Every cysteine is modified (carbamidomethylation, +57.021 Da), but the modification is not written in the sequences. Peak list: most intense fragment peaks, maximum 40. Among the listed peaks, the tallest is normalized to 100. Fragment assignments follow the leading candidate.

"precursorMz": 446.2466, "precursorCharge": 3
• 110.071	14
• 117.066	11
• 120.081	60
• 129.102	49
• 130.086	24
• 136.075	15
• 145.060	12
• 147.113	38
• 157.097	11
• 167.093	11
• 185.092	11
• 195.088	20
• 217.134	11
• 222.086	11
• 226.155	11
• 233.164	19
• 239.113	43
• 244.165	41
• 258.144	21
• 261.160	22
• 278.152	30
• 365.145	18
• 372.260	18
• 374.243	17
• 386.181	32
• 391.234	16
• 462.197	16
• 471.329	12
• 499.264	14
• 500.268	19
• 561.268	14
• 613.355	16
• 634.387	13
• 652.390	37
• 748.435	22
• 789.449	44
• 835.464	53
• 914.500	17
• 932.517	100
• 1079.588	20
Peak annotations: y(1) = 147.11; y(2) = 244.17; y(3) = 372.26; y(4) = 471.33; y(5) = 634.39; y(6) = 748.44; y(7) = 835.46; y(8) = 932.52; y(9) = 1079.59; b(2) = 145.06; b(3) = 258.14; y(1)-18 = 129.10; y(1)-17 = 130.09; y(2)-18 = 226.16; y(8)-18 = 914.50; a(2) = 117.07; internal-PS-28 = 157.10; internal-PS = 185.09; internal-IF-28 = 233.16; internal-IF = 261.16; internal-SNY = 365.15; internal-YVK = 391.23; internal-PSNY = 462.20; internal-PSNYV = 561.27; imm. F = 120.08; imm. Y = 136.08
Match: SGIFPSNYVKPK, 99%
Calculated mass: 1335.7187 Da
Error: -0.5 ppm
Intensity explained: 68%
Backbone bonds with an ion: 10 of 11
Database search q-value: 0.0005
Precursor neutral mass: 1335.718 Da

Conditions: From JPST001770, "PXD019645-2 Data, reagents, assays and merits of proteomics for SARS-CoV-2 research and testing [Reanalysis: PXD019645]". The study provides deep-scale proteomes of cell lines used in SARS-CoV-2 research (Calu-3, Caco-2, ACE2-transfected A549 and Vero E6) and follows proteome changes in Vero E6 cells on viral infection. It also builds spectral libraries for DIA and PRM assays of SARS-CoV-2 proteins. The proteins underwent trypsin digestion. Tandem mass spectra were obtained on Orbitrap Fusion Lumos.